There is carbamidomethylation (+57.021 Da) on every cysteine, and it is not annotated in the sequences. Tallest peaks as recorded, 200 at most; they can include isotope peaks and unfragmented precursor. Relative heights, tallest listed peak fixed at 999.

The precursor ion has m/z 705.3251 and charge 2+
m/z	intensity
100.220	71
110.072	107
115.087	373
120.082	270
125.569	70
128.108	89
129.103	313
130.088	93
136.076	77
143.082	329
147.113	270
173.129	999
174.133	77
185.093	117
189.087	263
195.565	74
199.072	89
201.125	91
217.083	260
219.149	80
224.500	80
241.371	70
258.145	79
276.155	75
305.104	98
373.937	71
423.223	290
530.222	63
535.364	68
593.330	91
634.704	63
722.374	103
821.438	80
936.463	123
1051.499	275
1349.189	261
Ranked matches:
1) AASEDDVEGLFEK: 0.99
PTMs: none
Calculated monoisotopic mass: 1408.6358 Da
Error: -0.1 ppm
Intensity explained: 56%
Bonds covered: 9 of 12
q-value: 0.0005
From protein: U4/U6 snRNA-associated-splicing factor PRP24 (SMACR_05857, A0A8S8ZFR6)
Protein positions: 844-856
Protein's organism: Sordaria macrospora
Measured neutral mass: 1408.636 Da
Order not shown by the fragments: S3-E4, G9-L10
What each peak is: 115.087: a2 | 120.082: Imm-F | 129.103: y1-H2O | 130.088: y1-NH3 | 143.082: b2 | 147.113: y1 | 189.087: internal SE-CO | 199.072: internal SE-H2O | 217.083: internal SE | 258.145: y2-H2O | 276.155: y2 | 423.223: y3 | 593.330: y5 | 722.374: y6 | 821.438: y7 | 936.463: y8 | 1051.499: y9

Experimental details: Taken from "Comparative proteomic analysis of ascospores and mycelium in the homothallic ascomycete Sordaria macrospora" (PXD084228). This sample is of Sordaria macrospora origin. The sample: genotype: wild type; medium: SWG medium. The digest was prepared with trypsin. Mass spectrometer: Q Exactive HF. Fragmentation method: HCD.